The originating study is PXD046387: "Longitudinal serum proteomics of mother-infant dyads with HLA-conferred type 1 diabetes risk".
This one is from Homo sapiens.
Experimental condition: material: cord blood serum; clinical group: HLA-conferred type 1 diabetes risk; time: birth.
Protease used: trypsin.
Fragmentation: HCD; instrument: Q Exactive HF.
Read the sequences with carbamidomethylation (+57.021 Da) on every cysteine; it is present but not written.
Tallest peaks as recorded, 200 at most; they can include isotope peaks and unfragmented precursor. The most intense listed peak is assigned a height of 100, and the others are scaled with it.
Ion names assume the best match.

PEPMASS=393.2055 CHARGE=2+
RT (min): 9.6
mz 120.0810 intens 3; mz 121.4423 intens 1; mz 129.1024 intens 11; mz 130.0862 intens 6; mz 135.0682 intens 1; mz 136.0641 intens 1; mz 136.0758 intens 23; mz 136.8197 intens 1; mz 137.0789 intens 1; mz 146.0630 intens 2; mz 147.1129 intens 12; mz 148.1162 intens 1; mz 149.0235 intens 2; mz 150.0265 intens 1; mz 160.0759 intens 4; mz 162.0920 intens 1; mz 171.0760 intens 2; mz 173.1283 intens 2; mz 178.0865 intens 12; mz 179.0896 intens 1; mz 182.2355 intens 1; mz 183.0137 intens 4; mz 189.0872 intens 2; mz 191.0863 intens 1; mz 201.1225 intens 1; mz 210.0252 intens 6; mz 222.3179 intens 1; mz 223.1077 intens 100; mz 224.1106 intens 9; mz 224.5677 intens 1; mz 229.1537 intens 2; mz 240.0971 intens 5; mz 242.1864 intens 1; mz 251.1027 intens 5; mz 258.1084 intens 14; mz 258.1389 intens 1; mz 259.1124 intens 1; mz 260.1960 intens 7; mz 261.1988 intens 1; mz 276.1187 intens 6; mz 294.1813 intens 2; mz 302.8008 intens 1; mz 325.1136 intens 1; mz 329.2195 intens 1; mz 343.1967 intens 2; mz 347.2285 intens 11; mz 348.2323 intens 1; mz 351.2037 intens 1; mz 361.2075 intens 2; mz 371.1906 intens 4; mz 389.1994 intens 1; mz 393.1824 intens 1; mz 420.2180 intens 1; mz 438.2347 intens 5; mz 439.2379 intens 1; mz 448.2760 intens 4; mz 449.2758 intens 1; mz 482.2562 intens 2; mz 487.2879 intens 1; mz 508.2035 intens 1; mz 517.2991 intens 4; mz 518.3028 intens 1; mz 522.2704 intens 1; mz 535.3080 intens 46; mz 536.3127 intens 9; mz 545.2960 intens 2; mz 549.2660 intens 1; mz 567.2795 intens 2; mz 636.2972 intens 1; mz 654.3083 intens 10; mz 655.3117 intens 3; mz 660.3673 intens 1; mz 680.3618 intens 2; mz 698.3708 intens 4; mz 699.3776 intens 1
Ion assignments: 147.11 (y1 +K), 260.20 (y2 +L), 347.23 (y3 +S), 448.28 (y4 +T), 535.31 (y5 +S), 698.37 (y6 +Y), 251.10 (b2 +SY), 129.10 (y1-H2O), 130.09 (y1-NH3), 242.19 (y2-H2O), 329.22 (y3-H2O), 517.30 (y5-H2O), 680.36 (y6-H2O), 508.20 (b5-H2O), 223.11 (a2), 171.08 (int(ST-H2O)), 173.13 (int(SL-CO)), 189.09 (int(ST)), 201.12 (int(SL)), 258.11 (int(STS-H2O)), 276.12 (int(STS)), 389.20 (int(STSL)), 136.08 (imm(Y)), 137.08 (imm(Y) M+1), 148.12 (y1 M+1), 224.11 (a2 M+1), 259.11 (int(STS-H2O) M+1), 261.20 (y2 M+1), 348.23 (y3 M+1), 449.28 (y4 M+1), 518.30 (y5-H2O M+1), 536.31 (y5 M+1), 699.38 (y6 M+1)
Top candidate: SYSTSLK, secure, 99%
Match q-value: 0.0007
Source protein: Immunoglobulin heavy variable 2-26 (IGHV2-26, A0A0B4J1V2)
Measured neutral mass: 784.396 Da
Likely co-fragmented peptide: MSESGFK (2+), giving 294.18 (y2), 351.20 (y3), 438.23 (y4), 567.28 (y5), 654.31 (y6)